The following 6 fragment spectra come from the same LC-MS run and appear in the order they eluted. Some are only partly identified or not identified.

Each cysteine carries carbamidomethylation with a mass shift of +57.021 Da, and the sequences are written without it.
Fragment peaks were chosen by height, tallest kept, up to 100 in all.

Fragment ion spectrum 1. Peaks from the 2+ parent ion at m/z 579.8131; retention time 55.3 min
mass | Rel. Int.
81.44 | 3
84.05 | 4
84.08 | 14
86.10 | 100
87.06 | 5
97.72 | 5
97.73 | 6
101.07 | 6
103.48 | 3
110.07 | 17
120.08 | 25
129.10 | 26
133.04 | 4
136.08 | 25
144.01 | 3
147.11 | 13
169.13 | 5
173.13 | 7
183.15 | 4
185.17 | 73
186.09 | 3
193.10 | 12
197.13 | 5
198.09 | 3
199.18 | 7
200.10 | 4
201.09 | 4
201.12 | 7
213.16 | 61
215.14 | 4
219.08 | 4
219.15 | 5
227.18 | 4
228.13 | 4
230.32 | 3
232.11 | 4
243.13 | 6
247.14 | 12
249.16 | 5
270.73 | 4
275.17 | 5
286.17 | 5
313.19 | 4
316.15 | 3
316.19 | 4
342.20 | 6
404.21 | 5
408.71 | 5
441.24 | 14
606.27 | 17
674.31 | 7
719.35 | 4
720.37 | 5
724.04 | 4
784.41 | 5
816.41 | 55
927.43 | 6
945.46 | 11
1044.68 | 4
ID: VLEPLSDEAGK via the M+1 peak
ID confidence: firm
Modified residues: none
Monoisotopic mass: 1156.5976 Da
Explained intensity: 64%
Cleavages seen: 7 of 10
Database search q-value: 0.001
Protein match: RNA-binding protein RO60 (NEMVEDRAFT_v1g199545, A7RN19)
Position in protein: 291-301
Order not shown by the fragments: V1-L2, S6-D7, A9-G10
Peak labels: 84.05 [imm. E-18], 84.08 [imm. K-17], 86.10 [imm. L/I], 129.10 [y1-18], 147.11 [y1], 173.13 [internal-LS-28], 185.17 [a2], 201.09 [internal-EA], 201.12 [internal-LS], 213.16 [b2], 215.14 [internal-LE-28], 243.13 [internal-LE], 275.17 [y3], 316.15 [internal-LSD], 342.20 [b3], 404.21 [y4], 408.71 [y8(2+)], 606.27 [y6], 719.35 [y7], 816.41 [y8], 927.43 [y9-18], 945.46 [y9]

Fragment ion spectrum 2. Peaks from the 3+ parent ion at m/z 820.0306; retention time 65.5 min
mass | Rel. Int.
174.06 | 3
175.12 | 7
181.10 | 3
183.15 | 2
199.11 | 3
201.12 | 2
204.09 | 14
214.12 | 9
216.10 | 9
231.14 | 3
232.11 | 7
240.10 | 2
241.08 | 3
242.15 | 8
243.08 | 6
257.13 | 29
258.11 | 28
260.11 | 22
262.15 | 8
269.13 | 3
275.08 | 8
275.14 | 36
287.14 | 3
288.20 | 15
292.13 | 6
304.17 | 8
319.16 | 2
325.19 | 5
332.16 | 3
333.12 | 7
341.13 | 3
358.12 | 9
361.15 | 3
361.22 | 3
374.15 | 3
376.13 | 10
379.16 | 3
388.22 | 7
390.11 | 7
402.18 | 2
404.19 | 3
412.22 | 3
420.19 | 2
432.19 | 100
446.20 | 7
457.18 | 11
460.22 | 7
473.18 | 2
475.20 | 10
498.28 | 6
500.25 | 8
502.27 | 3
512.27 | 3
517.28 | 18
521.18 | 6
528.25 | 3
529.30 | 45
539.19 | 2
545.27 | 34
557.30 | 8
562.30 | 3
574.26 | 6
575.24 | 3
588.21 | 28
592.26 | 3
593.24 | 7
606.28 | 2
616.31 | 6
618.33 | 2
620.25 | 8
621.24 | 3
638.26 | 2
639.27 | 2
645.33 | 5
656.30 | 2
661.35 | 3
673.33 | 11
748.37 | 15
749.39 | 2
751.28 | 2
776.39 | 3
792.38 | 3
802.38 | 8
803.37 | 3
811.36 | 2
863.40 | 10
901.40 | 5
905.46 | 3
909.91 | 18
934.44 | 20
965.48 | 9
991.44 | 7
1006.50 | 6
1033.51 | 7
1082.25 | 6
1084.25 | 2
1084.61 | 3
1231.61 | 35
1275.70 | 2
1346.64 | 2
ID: VCNTYPTCNDPTVADSYHVSR via the M+2 peak
ID confidence: firm
Modified residues: only the fixed ones
Monoisotopic mass: 2455.0533 Da
Explained intensity: 32%
Cleavages seen: 15 of 20
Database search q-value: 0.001
Protein match: Uncharacterized protein (NEMVEDRAFT_v1g243138, A7S650)
Position in protein: 110-130
Order not shown by the fragments: V1-C2, P6-N9, P11-T12
Peak labels: 175.12 [y1], 232.11 [a2], 260.11 [b2], 262.15 [y2], 358.12 [internal-CNT-18], 361.15 [internal-NTY-18], 361.22 [y3], 374.15 [b3], 376.13 [internal-CNT], 379.16 [internal-NTY], 390.11 [internal-CND], 457.18 [b4-18], 473.18 [internal-PTCN], 475.20 [b4], 498.28 [y4], 539.19 [internal-CNTY], 588.21 [internal-PTCND], 616.31 [y11(2+)], 620.25 [b5-18], 638.26 [b5], 661.35 [y5], 748.37 [y6], 863.40 [y7], 901.40 [y16-17(2+)], 909.91 [y16(2+)], 934.44 [y8], 991.44 [y17(2+)], 1033.51 [y9], 1231.61 [y11], 1346.64 [y12]

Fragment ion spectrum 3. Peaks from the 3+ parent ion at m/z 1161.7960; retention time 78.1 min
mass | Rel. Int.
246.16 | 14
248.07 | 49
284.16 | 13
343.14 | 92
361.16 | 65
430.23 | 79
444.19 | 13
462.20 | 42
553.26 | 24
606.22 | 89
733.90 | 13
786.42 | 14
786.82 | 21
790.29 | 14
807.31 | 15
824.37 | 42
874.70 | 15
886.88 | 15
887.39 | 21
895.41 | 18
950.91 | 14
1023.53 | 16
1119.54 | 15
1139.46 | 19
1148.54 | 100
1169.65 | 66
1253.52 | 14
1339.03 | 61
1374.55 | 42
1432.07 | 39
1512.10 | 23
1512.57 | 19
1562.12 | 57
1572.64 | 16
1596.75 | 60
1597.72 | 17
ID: CSITCNAGNNDSCEQSICNCDKAAAECFAR
ID confidence: good
Modified residues: only the fixed ones
Monoisotopic mass: 3482.3472 Da
Error: +5.4 ppm
Explained intensity: 51%
Cleavages seen: 12 of 29
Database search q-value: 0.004
Protein match: Phospholipase A2-like central domain-containing protein (NEMVEDRAFT_v1g29089, A7RYD8)
Position in protein: 71-100
Order not shown by the fragments: C1-S2, C5-N6, G8-E14, S16-I17, C18-K22, A24-E26, C27-F28, A29-R30
Peak labels: 246.16 [y2], 248.07 [b2], 343.14 [b3-18], 361.16 [b3], 444.19 [b4-18], 462.20 [b4], 553.26 [y4], 786.82 [y13(2+)], 790.29 [b7-17], 807.31 [b7], 824.37 [y7], 886.88 [y15(2+)], 887.39 [y15(2+) isotope], 895.41 [y8], 950.91 [y16(2+)], 1339.03 [y23(2+)], 1374.55 [y24(2+)], 1562.12 [y27(2+)], 1572.64 [y13]

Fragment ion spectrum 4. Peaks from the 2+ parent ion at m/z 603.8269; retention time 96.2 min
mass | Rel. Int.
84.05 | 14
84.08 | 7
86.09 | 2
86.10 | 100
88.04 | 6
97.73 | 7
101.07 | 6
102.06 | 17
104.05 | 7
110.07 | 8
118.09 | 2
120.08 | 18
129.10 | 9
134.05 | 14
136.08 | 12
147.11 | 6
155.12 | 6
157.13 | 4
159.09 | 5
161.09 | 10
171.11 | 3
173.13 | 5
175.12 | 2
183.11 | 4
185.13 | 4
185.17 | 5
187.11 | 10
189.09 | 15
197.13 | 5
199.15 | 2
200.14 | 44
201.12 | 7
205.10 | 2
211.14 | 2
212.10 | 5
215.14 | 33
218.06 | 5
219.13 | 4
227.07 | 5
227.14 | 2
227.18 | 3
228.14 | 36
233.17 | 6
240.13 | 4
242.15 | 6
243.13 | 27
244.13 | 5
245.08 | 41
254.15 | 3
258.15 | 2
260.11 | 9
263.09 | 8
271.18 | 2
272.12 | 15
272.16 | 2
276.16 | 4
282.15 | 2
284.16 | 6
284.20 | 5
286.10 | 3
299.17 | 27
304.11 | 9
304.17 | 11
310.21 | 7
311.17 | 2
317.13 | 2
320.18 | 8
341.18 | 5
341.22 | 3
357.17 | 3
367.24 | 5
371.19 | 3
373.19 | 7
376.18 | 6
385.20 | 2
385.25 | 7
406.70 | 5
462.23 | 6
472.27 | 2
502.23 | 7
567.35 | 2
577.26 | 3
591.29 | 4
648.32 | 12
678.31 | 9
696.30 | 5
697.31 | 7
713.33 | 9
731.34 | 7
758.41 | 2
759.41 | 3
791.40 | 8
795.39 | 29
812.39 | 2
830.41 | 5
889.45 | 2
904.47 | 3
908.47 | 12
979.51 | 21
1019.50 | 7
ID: NLALFGSDLEK
ID confidence: tentative
Alternatives: NLALFGSDIEK, tentative
Peak labels, taking the likeliest candidate: 84.05 [imm. E-18], 84.08 [imm. K-17], 86.10 [imm. L/I], 88.04 [imm. D], 102.06 [imm. E], 120.08 [imm. F], 129.10 [y1-18], 147.11 [y1], 200.14 [a2], 228.14 [b2], 258.15 [y2-18], 271.18 [a3], 276.16 [y2], 282.15 [b3-17], 299.17 [b3], 591.29 [y5], 648.32 [y6], 795.39 [y7], 908.47 [y8], 979.51 [y9]

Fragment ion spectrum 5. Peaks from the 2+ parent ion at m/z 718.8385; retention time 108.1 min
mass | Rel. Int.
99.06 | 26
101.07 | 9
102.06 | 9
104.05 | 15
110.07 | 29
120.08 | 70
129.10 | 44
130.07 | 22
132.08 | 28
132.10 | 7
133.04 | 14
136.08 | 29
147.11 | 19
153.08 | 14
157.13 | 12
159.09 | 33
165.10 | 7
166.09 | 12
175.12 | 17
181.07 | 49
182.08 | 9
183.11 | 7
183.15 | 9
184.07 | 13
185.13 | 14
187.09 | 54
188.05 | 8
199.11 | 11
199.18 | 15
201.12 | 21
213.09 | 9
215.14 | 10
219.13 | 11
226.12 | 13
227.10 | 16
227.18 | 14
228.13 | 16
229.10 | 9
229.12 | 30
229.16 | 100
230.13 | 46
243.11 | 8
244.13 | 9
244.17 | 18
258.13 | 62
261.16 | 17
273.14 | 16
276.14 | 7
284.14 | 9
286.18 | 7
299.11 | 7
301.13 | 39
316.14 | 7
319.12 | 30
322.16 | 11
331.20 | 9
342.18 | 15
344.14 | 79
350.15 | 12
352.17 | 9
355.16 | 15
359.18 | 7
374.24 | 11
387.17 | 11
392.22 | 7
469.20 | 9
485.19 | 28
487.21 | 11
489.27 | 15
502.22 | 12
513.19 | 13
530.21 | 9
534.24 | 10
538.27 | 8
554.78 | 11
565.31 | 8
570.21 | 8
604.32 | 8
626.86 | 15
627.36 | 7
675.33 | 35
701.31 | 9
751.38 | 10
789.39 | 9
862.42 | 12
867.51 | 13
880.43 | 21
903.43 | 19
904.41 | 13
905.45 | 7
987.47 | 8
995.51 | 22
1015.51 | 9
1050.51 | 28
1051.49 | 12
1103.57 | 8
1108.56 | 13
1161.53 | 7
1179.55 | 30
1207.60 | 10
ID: AWEFNNWDLNK
ID confidence: firm
Modified residues: none
Monoisotopic mass: 1435.6521 Da
Error: +7.2 ppm
Explained intensity: 25%
Cleavages seen: 8 of 10
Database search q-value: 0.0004
Protein match: Kazal-like domain-containing protein (NEMVEDRAFT_v1g215469, A7SPL6)
Position in protein: 159-169
Order not shown by the fragments: A1-W2, N6-W7
Peak labels: 102.06 [imm. E], 120.08 [imm. F], 129.10 [y1-18], 147.11 [y1], 159.09 [imm. W], 230.13 [a2], 244.13 [y2-17], 258.13 [b2], 261.16 [y2], 359.18 [a3], 374.24 [y3], 387.17 [b3], 489.27 [y4], 534.24 [b4], 789.39 [y6], 903.43 [y7], 1050.51 [y8], 1161.53 [y9-18], 1179.55 [y9]

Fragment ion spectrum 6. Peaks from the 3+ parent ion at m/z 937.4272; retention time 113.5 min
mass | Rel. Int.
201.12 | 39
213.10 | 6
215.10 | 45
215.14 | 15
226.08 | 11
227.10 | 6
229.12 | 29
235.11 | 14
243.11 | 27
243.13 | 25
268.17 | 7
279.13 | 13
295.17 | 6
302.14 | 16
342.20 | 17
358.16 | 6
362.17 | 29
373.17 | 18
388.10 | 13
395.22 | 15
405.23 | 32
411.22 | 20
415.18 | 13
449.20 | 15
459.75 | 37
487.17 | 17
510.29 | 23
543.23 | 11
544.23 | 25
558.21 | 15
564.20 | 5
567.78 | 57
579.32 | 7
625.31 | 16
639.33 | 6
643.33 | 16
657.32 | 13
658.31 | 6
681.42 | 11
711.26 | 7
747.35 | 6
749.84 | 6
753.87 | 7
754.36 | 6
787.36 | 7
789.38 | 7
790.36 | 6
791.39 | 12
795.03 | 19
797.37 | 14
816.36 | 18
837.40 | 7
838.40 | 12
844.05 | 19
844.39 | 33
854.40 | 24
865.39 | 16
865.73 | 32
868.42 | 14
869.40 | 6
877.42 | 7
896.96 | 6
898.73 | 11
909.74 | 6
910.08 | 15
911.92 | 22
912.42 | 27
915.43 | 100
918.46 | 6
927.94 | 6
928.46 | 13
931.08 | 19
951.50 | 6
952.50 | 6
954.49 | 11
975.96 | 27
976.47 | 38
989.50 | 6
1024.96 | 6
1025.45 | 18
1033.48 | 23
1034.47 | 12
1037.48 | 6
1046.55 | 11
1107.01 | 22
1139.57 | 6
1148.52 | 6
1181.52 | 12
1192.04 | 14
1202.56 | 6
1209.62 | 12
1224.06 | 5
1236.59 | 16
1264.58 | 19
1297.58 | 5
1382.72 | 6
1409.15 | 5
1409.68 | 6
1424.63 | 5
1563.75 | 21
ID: DVFSM[+15.9949]FDKDNSGSIDTDELRDVMR via the M+2 peak
ID confidence: firm
Modified residues: oxidation on M5
Monoisotopic mass: 2807.2378 Da
Explained intensity: 43%
Cleavages seen: 15 of 23
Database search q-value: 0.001
Protein match: EF-hand domain-containing protein (NEMVEDRAFT_v1g247005, A7SRU9)
Position in protein: 11-34
Order not shown by the fragments: D1-V2, G12-I14, T16-D17, L19-D21, V22-R24
Peak labels: 215.10 [b2], 358.16 [internal-DEL], 362.17 [b3], 373.17 [internal-GSID], 395.22 [y6(2+)], 405.23 [y3], 449.20 [b4], 459.75 [y7(2+)], 567.78 [y9(2+)], 625.31 [y10(2+)], 753.87 [y13(2+)], 797.37 [y14(2+)], 816.36 [y21(3+)], 854.40 [y15(2+)], 865.39 [y22(3+)], 911.92 [y16(2+)], 912.42 [y16(2+) isotope], 915.43 [precursor-64(3+)], 931.08 [precursor-17(3+)], 975.96 [y17(2+)], 976.47 [y17(2+) isotope], 1024.96 [y18-17(2+)], 1025.45 [y18-17(2+) isotope], 1033.48 [y18(2+)], 1107.01 [y19(2+)], 1192.04 [y21-64(2+)], 1224.06 [y21(2+)], 1297.58 [y22(2+)]

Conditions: Organism of origin: Nematostella vectensis. Conditions of this sample: material: whole polyps (3 females pooled); strain: North Carolina population; treatment: control (20 °C, normal conditions). Proteins were digested with trypsin. MS instrument: Q Exactive | fragmentation: HCD.